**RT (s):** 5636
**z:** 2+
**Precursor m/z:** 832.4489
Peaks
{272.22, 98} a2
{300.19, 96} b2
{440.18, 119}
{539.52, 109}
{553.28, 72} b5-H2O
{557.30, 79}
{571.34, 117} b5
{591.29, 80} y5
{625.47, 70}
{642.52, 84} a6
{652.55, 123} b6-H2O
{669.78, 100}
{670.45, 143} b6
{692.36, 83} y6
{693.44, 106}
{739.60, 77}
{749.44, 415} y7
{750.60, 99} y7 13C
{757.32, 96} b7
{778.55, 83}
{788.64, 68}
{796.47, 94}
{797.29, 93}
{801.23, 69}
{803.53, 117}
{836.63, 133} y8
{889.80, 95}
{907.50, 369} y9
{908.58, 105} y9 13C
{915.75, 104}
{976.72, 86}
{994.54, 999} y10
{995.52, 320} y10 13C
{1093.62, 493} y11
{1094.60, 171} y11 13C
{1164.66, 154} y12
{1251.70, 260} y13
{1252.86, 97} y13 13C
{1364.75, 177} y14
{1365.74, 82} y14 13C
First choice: WLLSAVSASGTTETLK
Reliability: 99%
Formula: C74H122N18O25 | Monoisotopic mass: 1662.8829 Da | Error: +0.2 ppm | Matched intensity: 77% | Bonds covered: 10 of 15 | Measured neutral mass: 1662.883 Da

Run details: Source species: Gallus gallus. Protease: trypsin. Which instrument? LTQ Orbitrap Velos. Fragment m/z values are accurate only to about 0.5.